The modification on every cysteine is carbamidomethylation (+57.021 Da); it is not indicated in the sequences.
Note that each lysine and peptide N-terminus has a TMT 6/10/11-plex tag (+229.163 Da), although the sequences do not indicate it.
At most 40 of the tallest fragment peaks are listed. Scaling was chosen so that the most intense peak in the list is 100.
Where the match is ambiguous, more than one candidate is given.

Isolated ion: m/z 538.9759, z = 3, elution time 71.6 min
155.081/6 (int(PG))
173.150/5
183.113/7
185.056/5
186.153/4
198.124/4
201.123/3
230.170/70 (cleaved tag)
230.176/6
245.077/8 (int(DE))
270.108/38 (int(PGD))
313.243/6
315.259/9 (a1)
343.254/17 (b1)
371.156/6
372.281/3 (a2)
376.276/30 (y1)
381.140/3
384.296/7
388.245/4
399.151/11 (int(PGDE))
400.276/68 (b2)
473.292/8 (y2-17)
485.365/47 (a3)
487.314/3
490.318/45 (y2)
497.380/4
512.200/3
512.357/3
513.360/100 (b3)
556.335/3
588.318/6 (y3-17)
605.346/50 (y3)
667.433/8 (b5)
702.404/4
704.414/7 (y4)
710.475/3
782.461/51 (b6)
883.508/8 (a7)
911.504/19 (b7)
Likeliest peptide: LGLPGDEVDNK
Confidence in the match: very strong
PTMs: only the fixed ones; Calculated mass: 1613.9030 Da; Error: +1.8 ppm; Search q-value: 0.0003; Protein: DNA-dependent protein kinase catalytic subunit (PRKDC, P78527); Measured neutral mass: 1613.906 Da

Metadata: Sample origin: Homo sapiens. Experimental condition: run type: fraction series; material: cells; fraction: 3. The protease used was trypsin. Mass spectrometer Q Exactive HF, fragmentation HCD.